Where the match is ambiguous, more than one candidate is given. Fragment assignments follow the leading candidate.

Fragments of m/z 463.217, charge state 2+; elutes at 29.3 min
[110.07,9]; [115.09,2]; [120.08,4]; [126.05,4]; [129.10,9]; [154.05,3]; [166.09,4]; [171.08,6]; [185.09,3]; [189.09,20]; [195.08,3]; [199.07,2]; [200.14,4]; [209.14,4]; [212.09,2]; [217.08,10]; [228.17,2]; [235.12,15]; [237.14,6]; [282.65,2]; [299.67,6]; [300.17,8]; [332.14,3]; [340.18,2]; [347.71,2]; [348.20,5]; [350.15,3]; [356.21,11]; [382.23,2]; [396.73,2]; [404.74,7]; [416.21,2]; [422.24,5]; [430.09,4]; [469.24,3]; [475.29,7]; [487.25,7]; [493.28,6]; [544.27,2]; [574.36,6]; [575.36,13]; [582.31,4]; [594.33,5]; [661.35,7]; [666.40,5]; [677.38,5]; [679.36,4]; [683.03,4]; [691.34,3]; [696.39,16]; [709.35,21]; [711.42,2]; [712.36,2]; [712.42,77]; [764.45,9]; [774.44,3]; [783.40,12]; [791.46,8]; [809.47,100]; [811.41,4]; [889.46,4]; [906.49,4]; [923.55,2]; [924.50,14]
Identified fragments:
- y1, 166.09
- y4, 422.24
- y5, 493.28
- y6, 594.33
- y7, 709.35
- b2, 217.08
- y7-H2O, 691.34
- b2-H2O, 199.07
- a2, 189.09
- imm F, 120.08
Putative IDs:
#1 SEDTAKAGF, highly likely, 90%
Molecular formula: C39H60N10O16 | Calculated mass: 924.4189 Da | Share of listed intensity explained: 15% | Source protein: Tyrosine-protein phosphatase non-receptor type 6 (PTPN6, P29350) | Residues: 236-244 | Organism: Homo sapiens | Observed mass: 924.419 Da | Order not shown by the fragments: S1-E2, K6-G8
Likely also present: DPHVKTNL, charge 2, m/z 462.25; its peaks: b3 350.15, y4 475.29, y5 574.36, y6 711.42

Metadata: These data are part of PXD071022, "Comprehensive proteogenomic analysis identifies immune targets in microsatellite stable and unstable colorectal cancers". Sampled organism(s): Homo sapiens. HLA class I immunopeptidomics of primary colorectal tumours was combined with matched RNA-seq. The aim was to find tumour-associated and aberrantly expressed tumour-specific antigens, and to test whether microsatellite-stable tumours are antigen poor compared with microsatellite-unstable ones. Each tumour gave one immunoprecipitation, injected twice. Experimental condition: material: primary tumor tissue (colon); clinical group: colorectal signet ring cell carcinoma; extract: HLA class I peptides (W6/32 immunoprecipitation). No protease was used to prepare these peptides. Spectra were acquired on Orbitrap Ascend.